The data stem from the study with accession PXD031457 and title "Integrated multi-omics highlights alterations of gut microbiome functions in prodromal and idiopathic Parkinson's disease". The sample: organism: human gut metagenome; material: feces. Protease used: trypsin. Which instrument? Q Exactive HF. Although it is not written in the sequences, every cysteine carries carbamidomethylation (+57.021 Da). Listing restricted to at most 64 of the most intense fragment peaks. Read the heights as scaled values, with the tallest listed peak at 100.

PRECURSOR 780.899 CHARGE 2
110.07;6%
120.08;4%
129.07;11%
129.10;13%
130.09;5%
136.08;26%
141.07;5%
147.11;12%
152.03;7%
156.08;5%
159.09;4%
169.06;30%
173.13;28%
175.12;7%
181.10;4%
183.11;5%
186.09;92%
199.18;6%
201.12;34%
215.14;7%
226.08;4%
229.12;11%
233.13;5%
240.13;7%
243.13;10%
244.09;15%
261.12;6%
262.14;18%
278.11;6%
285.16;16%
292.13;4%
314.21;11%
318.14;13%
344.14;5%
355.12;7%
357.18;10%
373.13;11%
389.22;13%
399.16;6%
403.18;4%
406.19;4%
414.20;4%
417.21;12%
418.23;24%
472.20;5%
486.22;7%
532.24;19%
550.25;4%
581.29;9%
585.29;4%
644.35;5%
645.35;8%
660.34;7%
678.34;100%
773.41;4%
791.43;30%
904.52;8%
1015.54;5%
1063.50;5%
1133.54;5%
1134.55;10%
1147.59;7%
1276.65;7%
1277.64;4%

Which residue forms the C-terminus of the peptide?
Lysine [K].

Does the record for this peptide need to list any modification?
No, nothing to report.

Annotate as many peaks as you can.
y1	147.11
y2	262.14
y4	418.23
y5	581.29
y6	678.34
y7	791.43
y8	904.52
y10	1147.59
b2	186.09
b3	285.16
b4	414.20
y1-H2O	129.10
y1-NH3	130.09
y6-H2O	660.34
y7-H2O	773.41
y9-NH3	1015.54
b2-NH3	169.06
int. VE-CO	201.12
int. VE	229.12
int. PY-CO	233.13
int. DQ	244.09
int. PY	261.12
int. PYG	318.14
int. VED	344.14
int. EDQ-H2O	355.12
int. QVE	357.18
int. EDQ	373.13
int. PYGV	417.21
int. QVED	472.20
int. EDQI	486.22
int. PYGVD	532.24
imm. Y	136.08

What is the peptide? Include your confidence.
1) GQVEDQILPYGVDK: near certain, 99%